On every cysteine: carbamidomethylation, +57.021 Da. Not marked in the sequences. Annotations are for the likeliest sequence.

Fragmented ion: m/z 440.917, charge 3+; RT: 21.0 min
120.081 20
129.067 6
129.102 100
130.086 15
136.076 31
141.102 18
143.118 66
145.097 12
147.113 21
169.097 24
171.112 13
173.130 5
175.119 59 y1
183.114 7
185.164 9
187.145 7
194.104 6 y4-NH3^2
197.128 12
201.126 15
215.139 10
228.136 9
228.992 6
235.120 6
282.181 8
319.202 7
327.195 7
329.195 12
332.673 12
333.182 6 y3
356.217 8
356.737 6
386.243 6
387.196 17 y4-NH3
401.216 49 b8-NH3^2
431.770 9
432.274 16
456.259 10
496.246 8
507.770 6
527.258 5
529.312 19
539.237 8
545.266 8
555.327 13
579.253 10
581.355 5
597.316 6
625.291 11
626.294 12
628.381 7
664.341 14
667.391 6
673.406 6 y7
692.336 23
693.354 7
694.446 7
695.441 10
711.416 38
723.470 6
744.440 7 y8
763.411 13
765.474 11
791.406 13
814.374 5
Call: KVDPHAGLVATGR
Confidence: toss-up, 45%
Next best: something unlisted (toss-up, 55%)
Measured neutral mass: 1319.729 Da

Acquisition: Experimental condition: organism: Metallosphaera javensis; material: whole cells; treatment: none (host monoculture). Peptides were generated by digestion with trypsin. Fragmentation: HCD; instrument: Orbitrap Exploris 480.